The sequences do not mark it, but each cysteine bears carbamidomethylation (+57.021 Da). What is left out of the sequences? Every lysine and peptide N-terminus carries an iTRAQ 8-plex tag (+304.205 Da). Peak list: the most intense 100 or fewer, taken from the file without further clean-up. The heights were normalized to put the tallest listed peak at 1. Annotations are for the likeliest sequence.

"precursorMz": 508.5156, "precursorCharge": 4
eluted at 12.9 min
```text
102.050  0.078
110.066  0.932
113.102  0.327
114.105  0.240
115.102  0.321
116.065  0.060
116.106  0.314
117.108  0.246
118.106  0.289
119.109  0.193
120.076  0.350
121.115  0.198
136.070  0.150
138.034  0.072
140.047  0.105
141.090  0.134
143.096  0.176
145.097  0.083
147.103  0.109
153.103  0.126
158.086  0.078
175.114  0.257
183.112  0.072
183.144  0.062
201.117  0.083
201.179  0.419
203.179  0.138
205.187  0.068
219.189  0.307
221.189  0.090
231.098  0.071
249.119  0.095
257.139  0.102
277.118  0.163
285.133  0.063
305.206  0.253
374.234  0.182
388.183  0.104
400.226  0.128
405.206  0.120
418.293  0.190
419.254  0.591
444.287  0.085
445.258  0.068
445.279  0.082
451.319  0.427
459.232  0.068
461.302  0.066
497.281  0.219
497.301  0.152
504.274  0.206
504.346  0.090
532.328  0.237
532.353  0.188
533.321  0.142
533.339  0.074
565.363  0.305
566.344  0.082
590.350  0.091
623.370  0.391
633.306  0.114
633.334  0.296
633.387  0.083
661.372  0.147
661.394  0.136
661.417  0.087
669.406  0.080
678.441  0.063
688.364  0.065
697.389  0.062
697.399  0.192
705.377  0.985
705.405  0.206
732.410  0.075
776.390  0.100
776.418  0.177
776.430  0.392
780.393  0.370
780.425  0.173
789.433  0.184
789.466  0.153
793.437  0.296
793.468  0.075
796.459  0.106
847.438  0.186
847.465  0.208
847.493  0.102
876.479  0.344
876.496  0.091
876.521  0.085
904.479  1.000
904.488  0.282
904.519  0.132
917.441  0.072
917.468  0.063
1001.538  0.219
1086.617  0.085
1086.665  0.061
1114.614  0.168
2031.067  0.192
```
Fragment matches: y3 = 405.206; y4 = 504.274; y5 = 633.306; y6 = 780.393; y7 = 917.441; y7++ = 459.232; b2 = 590.350; b3 = 705.377; b4 = 776.418; b5 = 904.479; b6 = 1001.538; b7 = 1114.614; y3-NH3 = 388.183; b3-NH3 = 688.364; a5 = 876.479; a7 = 1086.617; reporter ion = 113.102; reporter ion = 114.105; reporter ion = 115.102; reporter ion = 116.106; reporter ion = 117.108; reporter ion = 118.106; reporter ion = 119.109; reporter ion = 121.115
Putative peptide: REDAQPLHFEVTER
Probability correct: 99%
Modified residues: only the fixed ones | Elemental formula: C81[13C]7H139N26[15N]O28 | Theoretical neutral mass: 2030.0488 Da | Explained intensity: 33% | Bond coverage: 10 of 13 | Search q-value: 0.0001 | From protein: Rieske domain-containing protein (Ahy_B10g104637, A0A444X626) | Order taken from the database: R1-E2, T12-R14

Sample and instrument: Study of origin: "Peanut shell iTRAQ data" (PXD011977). The specimen is from Arachis hypogaea. The sample: run type: fraction series; material: shell; extract: high-pH reversed-phase peptide fraction; itraq channels: mixed treatment conditions. Digestion enzyme: trypsin. These spectra were measured on TripleTOF 5600.